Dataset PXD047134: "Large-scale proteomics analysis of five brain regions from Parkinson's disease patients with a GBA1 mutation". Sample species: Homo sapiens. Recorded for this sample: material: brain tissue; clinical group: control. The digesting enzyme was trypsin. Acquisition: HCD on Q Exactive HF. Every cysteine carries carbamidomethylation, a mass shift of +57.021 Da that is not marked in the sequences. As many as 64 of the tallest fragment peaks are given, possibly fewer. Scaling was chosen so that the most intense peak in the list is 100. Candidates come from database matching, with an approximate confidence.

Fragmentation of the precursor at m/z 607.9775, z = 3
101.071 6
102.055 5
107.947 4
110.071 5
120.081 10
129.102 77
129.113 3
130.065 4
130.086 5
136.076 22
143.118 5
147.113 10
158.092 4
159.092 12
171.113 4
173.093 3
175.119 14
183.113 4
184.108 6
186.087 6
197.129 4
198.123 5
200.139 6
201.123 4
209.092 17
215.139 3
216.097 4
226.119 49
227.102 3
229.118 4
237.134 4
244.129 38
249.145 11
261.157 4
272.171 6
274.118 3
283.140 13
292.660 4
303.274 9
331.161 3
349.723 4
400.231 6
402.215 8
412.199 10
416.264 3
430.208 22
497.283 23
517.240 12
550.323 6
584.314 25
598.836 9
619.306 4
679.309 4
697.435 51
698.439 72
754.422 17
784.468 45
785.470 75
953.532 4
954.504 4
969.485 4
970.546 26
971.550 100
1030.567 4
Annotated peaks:
584.314	y6
497.283	y5
136.076	Y immonium
754.422	y8
175.119	y1
249.145	y5²⁺
400.231	y4
101.071	a1
200.139	a2
272.171	y2
102.055	E immonium
619.306	b5
292.660	y6²⁺
158.092	y1-NH3
129.113	R immonium
Putative IDs:
* QVVEYYASQGISPGAPR | 0.85
PTMs: none
Chemical formula: C81H124N22O26
Error: +2.7 ppm
Backbone bonds with an ion: 7 of 16
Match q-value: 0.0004
Source protein: Copine-6 (CPNE6, O95741)
Location: 529-545
Taxon: Homo sapiens